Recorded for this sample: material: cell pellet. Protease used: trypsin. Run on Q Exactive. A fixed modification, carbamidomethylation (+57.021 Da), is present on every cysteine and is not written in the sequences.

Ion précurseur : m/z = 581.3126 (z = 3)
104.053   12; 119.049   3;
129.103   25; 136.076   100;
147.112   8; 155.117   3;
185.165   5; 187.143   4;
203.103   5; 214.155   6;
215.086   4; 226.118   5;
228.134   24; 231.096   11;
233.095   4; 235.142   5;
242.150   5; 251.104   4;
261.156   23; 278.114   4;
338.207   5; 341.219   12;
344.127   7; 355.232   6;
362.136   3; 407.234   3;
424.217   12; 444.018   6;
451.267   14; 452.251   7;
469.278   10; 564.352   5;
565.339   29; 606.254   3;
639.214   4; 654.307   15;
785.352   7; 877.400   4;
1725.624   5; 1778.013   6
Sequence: QLLNILYVMTEYNK - 99%
Modified residues: none | Molecular formula: C80H128N18O23S | Error: +2.3 ppm | Explained intensity: 86% | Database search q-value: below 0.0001 | Observed mass: 1740.916 Da | Stretches of unproven order: Q1-L2, I5-V8, T10-E11
Identified fragments: 147.112: y1, 261.156: y2, 424.217: y3, 654.307: y5, 785.352: y6, 242.150: b2, 355.232: b3, 469.278: b4, 129.103: y1-H2O, 338.207: b3-NH3, 451.267: b4-H2O, 452.251: b4-NH3, 564.352: b5-H2O, 565.339: b5-NH3, 214.155: a2, 203.103: internal TE-CO, 215.086: internal MT-H2O, 228.134: internal LN, 231.096: internal TE, 233.095: internal MT, 278.114: internal YN, 341.219: internal LLN, 344.127: internal MTE-H2O, 362.136: internal MTE, 104.053: imm(M), 136.076: imm(Y)